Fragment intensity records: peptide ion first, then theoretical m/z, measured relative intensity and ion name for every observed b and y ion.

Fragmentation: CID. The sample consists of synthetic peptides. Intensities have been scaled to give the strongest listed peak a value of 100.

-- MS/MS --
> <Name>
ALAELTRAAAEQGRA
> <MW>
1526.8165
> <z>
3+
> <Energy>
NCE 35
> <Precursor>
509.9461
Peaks
mass 185.128, I 3, annotation b2;
mass 256.166, I 12, annotation b3;
mass 280.643, I 2, annotation y5^2;
mass 303.178, I 14, annotation y3;
mass 316.162, I 4, annotation y6^2;
mass 351.680, I 3, annotation y7^2;
mass 378.224, I 1, annotation b7^2;
mass 413.743, I 27, annotation b8^2;
mass 431.236, I 18, annotation y4;
mass 449.261, I 25, annotation b9^2;
mass 465.249, I 20, annotation y9^2;
mass 484.780, I 45, annotation b10^2;
mass 498.292, I 18, annotation b5;
mass 549.301, I 21, annotation b11^2;
mass 560.279, I 37, annotation y5;
mass 599.340, I 5, annotation b6;
mass 613.330, I 13, annotation b12^2;
mass 631.316, I 16, annotation y6;
mass 636.836, I 100, annotation y12^2;
mass 641.841, I 2, annotation b13^2;
mass 672.355, I 2, annotation y13^2;
mass 702.353, I 18, annotation y7;
mass 719.892, I 18, annotation b14^2;
mass 728.897, I 7, annotation y14^2;
mass 826.478, I 5, annotation b8;
mass 897.515, I 7, annotation b9;
mass 968.552, I 5, annotation b10

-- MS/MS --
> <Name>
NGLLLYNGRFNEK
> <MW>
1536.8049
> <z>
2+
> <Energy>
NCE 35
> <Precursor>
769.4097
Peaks
mass 276.155, I 2, annotation y2;
mass 285.156, I 38, annotation b3;
mass 375.698, I 2, annotation y6^2;
mass 390.198, I 4, annotation y3;
mass 398.240, I 16, annotation b4;
mass 511.324, I 5, annotation b5;
mass 514.251, I 4, annotation y8^2;
mass 537.267, I 8, annotation y4;
mass 570.793, I 14, annotation y9^2;
mass 627.336, I 36, annotation y10^2;
mass 631.836, I 1, annotation b11^2;
mass 674.387, I 3, annotation b6;
mass 683.878, I 10, annotation y11^2;
mass 693.368, I 2, annotation y5;
mass 696.357, I 6, annotation b12^2;
mass 712.388, I 17, annotation y12^2;
mass 750.389, I 21, annotation y6;
mass 864.432, I 45, annotation y7;
mass 1001.553, I 12, annotation b9;
mass 1027.496, I 100, annotation y8;
mass 1140.580, I 60, annotation y9;
mass 1148.621, I 7, annotation b10;
mass 1253.664, I 30, annotation y10;
mass 1262.664, I 10, annotation b11;
mass 1391.707, I 13, annotation b12

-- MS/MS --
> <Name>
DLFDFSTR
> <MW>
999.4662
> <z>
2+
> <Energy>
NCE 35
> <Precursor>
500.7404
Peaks
mass 229.118, I 30, annotation b2;
mass 276.167, I 4, annotation y2;
mass 363.199, I 13, annotation y3;
mass 376.187, I 16, annotation b3;
mass 386.685, I 15, annotation y6^2;
mass 443.227, I 2, annotation y7^2;
mass 491.214, I 24, annotation b4;
mass 510.267, I 15, annotation y4;
mass 625.294, I 45, annotation y5;
mass 638.282, I 9, annotation b5;
mass 725.314, I 3, annotation b6;
mass 772.362, I 100, annotation y6

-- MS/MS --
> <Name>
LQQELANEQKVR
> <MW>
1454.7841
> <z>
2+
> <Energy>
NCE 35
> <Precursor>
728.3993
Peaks
mass 242.150, I 13, annotation b2;
mass 274.187, I 7, annotation y2;
mass 370.208, I 11, annotation b3;
mass 387.217, I 1, annotation y6^2;
mass 402.282, I 13, annotation y3;
mass 479.277, I 4, annotation y8^2;
mass 499.251, I 13, annotation b4;
mass 530.341, I 36, annotation y4;
mass 543.799, I 3, annotation y9^2;
mass 591.809, I 2, annotation b10^2;
mass 607.828, I 57, annotation y10^2;
mass 612.335, I 8, annotation b5;
mass 641.344, I 2, annotation b11^2;
mass 659.383, I 20, annotation y5;
mass 671.857, I 15, annotation y11^2;
mass 683.372, I 8, annotation b6;
mass 773.426, I 56, annotation y6;
mass 797.415, I 2, annotation b7;
mass 844.464, I 100, annotation y7;
mass 926.458, I 9, annotation b8;
mass 957.548, I 67, annotation y8;
mass 1054.516, I 3, annotation b9;
mass 1086.590, I 46, annotation y9;
mass 1182.611, I 4, annotation b10;
mass 1214.649, I 49, annotation y10;
mass 1281.680, I 16, annotation b11

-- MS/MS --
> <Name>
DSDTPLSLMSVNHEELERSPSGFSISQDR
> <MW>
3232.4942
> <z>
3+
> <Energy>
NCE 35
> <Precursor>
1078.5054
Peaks
mass 419.141, I 3, annotation b4;
mass 629.278, I 3, annotation b6;
mass 668.834, I 9, annotation y12^2;
mass 699.322, I 3, annotation b13^2;
mass 716.310, I 2, annotation b7;
mass 733.355, I 3, annotation y13^2;
mass 789.897, I 7, annotation y14^2;
mass 828.365, I 2, annotation b15^2;
mass 829.394, I 3, annotation b8;
mass 854.418, I 7, annotation y15^2;
mass 909.442, I 3, annotation y8;
mass 918.940, I 9, annotation y16^2;
mass 949.428, I 2, annotation b17^2;
mass 960.434, I 5, annotation b9;
mass 987.469, I 14, annotation y17^2;
mass 1027.478, I 7, annotation b18^2;
mass 1044.491, I 12, annotation y18^2;
mass 1047.466, I 14, annotation b10;
mass 1093.527, I 9, annotation y10;
mass 1119.521, I 2, annotation b20^2;
mass 1137.541, I 40, annotation y20^2;
mass 1146.535, I 2, annotation b11;
mass 1163.037, I 3, annotation b21^2;
mass 1180.559, I 5, annotation y11;
mass 1203.061, I 40, annotation y21^2;
mass 1259.603, I 17, annotation y22^2;
mass 1260.578, I 45, annotation b12;
mass 1303.119, I 26, annotation y23^2;
mass 1408.656, I 100, annotation b26^2;
mass 1458.711, I 2, annotation y26^2

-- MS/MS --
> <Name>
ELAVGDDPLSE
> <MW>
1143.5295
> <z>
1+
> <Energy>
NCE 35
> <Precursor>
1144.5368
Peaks
mass 413.239, I 4, annotation b4;
mass 445.229, I 39, annotation y4;
mass 470.261, I 4, annotation b5;
mass 560.256, I 14, annotation y5;
mass 585.288, I 22, annotation b6;
mass 675.283, I 4, annotation y6;
mass 700.315, I 32, annotation b7;
mass 732.305, I 47, annotation y7;
mass 797.368, I 2, annotation b8;
mass 831.373, I 100, annotation y8;
mass 902.410, I 59, annotation y9;
mass 910.452, I 57, annotation b9;
mass 997.484, I 70, annotation b10;
mass 1015.494, I 19, annotation y10

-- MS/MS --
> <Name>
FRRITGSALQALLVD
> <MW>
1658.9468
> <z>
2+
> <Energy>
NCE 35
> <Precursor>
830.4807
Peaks
mass 445.254, I 2, annotation b8^2;
mass 460.278, I 2, annotation b3;
mass 501.796, I 1, annotation b9^2;
mass 565.825, I 12, annotation b10^2;
mass 573.362, I 2, annotation b4;
mass 601.344, I 15, annotation b11^2;
mass 658.377, I 47, annotation y6;
mass 674.410, I 2, annotation b5;
mass 678.896, I 1, annotation y13^2;
mass 714.428, I 78, annotation b13^2;
mass 731.431, I 5, annotation b6;
mass 756.946, I 4, annotation y14^2;
mass 763.962, I 100, annotation b14^2;
mass 771.461, I 2, annotation y7;
mass 818.463, I 2, annotation b7;
mass 889.500, I 2, annotation b8;
mass 986.552, I 2, annotation y10;
mass 1002.584, I 2, annotation b9;
mass 1130.643, I 2, annotation b10;
mass 1314.764, I 1, annotation b12;
mass 1356.785, I 2, annotation y13

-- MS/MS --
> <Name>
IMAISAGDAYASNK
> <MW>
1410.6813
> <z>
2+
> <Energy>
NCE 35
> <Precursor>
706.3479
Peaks
mass 245.132, I 13, annotation b2;
mass 261.156, I 3, annotation y2;
mass 316.169, I 24, annotation b3;
mass 348.188, I 10, annotation y3;
mass 384.680, I 2, annotation y7^2;
mass 419.225, I 12, annotation y4;
mass 429.253, I 12, annotation b4;
mass 492.225, I 1, annotation y10^2;
mass 516.285, I 4, annotation b5;
mass 548.767, I 2, annotation y11^2;
mass 582.288, I 11, annotation y5;
mass 584.286, I 8, annotation y12^2;
mass 587.322, I 16, annotation b6;
mass 644.344, I 3, annotation b7;
mass 649.806, I 3, annotation y13^2;
mass 653.325, I 8, annotation y6;
mass 759.371, I 5, annotation b8;
mass 768.352, I 11, annotation y7;
mass 825.374, I 67, annotation y8;
mass 830.408, I 6, annotation b9;
mass 896.411, I 32, annotation y9;
mass 983.443, I 100, annotation y10;
mass 993.471, I 8, annotation b10;
mass 1064.508, I 8, annotation b11;
mass 1096.527, I 19, annotation y11;
mass 1151.540, I 3, annotation b12;
mass 1167.564, I 35, annotation y12;
mass 1265.583, I 2, annotation b13

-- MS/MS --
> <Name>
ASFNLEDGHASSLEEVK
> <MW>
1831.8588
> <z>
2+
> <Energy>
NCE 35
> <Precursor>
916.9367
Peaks
mass 375.224, I 3, annotation y3;
mass 420.188, I 3, annotation b4;
mass 431.729, I 7, annotation y8^2;
mass 504.266, I 13, annotation y4;
mass 528.770, I 3, annotation y10^2;
mass 533.272, I 13, annotation b5;
mass 586.283, I 7, annotation y11^2;
mass 617.350, I 13, annotation y5;
mass 662.314, I 7, annotation b6;
mass 665.307, I 10, annotation b13^2;
mass 704.383, I 23, annotation y6;
mass 707.346, I 27, annotation y13^2;
mass 729.828, I 7, annotation b14^2;
mass 764.368, I 43, annotation y14^2;
mass 777.341, I 23, annotation b7;
mass 791.415, I 77, annotation y7;
mass 794.350, I 27, annotation b15^2;
mass 834.363, I 10, annotation b8;
mass 837.902, I 33, annotation y15^2;
mass 843.884, I 30, annotation b16^2;
mass 862.452, I 87, annotation y8;
mass 881.418, I 20, annotation y16^2;
mass 971.422, I 23, annotation b9;
mass 999.511, I 27, annotation y9;
mass 1042.459, I 53, annotation b10;
mass 1056.532, I 100, annotation y10;
mass 1129.491, I 17, annotation b11;
mass 1171.559, I 90, annotation y11;
mass 1216.523, I 10, annotation b12;
mass 1300.602, I 53, annotation y12;
mass 1329.607, I 10, annotation b13;
mass 1413.686, I 17, annotation y13;
mass 1458.650, I 17, annotation b14;
mass 1527.729, I 7, annotation y14;
mass 1587.692, I 30, annotation b15;
mass 1686.761, I 20, annotation b16

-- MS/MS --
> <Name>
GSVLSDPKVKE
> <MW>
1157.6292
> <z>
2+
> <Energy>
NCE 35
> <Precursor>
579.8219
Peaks
mass 244.129, I 11, annotation b3;
mass 276.155, I 11, annotation y2;
mass 300.689, I 2, annotation y5^2;
mass 357.213, I 11, annotation b4;
mass 358.203, I 2, annotation y6^2;
mass 375.224, I 5, annotation y3;
mass 401.719, I 2, annotation y7^2;
mass 444.245, I 5, annotation b5;
mass 458.261, I 27, annotation y8^2;
mass 503.319, I 2, annotation y4;
mass 506.295, I 6, annotation b10^2;
mass 507.795, I 17, annotation y9^2;
mass 551.311, I 2, annotation y10^2;
mass 559.272, I 13, annotation b6;
mass 600.372, I 100, annotation y5;
mass 656.325, I 4, annotation b7;
mass 715.398, I 19, annotation y6;
mass 784.420, I 5, annotation b8;
mass 802.430, I 66, annotation y7;
mass 883.488, I 32, annotation b9;
mass 915.515, I 27, annotation y8;
mass 1011.583, I 9, annotation b10;
mass 1014.583, I 1, annotation y9

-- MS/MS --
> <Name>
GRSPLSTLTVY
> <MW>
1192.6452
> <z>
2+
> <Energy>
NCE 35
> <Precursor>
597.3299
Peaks
mass 182.081, I 2, annotation y1;
mass 281.150, I 7, annotation y2;
mass 382.197, I 5, annotation y3;
mass 457.259, I 9, annotation b9^2;
mass 495.281, I 4, annotation y4;
mass 506.793, I 100, annotation b10^2;
mass 511.299, I 5, annotation b5;
mass 568.819, I 5, annotation y10^2;
mass 699.378, I 4, annotation b7;
mass 812.462, I 15, annotation b8;
mass 913.510, I 18, annotation b9;
mass 1012.579, I 11, annotation b10